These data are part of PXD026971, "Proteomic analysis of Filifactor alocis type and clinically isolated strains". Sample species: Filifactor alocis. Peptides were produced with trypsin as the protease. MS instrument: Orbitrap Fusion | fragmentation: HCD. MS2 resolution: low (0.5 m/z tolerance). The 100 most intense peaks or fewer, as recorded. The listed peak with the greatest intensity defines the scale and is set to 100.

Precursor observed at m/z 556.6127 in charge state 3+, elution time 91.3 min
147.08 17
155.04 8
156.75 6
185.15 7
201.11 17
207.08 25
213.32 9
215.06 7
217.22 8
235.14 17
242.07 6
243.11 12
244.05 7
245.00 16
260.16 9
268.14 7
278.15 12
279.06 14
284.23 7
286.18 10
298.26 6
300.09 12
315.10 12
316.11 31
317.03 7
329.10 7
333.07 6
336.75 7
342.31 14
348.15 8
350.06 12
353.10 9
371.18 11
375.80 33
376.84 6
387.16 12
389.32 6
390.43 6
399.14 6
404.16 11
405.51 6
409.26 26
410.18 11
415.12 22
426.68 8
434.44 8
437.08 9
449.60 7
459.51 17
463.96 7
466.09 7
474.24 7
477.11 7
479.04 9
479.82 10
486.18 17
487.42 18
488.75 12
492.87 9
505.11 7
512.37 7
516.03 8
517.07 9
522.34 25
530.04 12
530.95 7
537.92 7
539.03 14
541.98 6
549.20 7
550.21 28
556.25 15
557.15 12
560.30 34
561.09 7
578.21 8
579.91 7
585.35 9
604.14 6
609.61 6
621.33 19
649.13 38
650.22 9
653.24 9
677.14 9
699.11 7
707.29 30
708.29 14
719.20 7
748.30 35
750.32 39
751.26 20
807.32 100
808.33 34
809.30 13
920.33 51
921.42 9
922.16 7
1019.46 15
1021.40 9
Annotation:
147.08 → y1
207.08 → a2
235.14 → b2
260.16 → y2-H2O
278.15 → y2
350.06 → b3
375.80 → y6++
404.16 → y7++
409.26 → y3
479.04 → b4
522.34 → y4
550.21 → b5
560.30 → y10++
621.33 → b12-H2O++ or a6
649.13 → b6
650.22 → b6 isotope
653.24 → y5
748.30 → b7
750.32 → y6
751.26 → y6 isotope
807.32 → y7
808.33 → y7 isotope
920.33 → y8
921.42 → y8 isotope
1019.46 → y9
Likeliest peptide: AYDEAVVIGPMIMMK, 99%
Molecular formula: C74H122N16O21S3
Calculated monoisotopic mass: 1666.8133 Da
Precursor error: +1.8 ppm
Source protein: Ferredoxin--NADP+ reductase, subunit alpha (HMPREF0389_00043, D6GR39)
Organism: Filifactor alocis
Order taken from the database: A1-Y2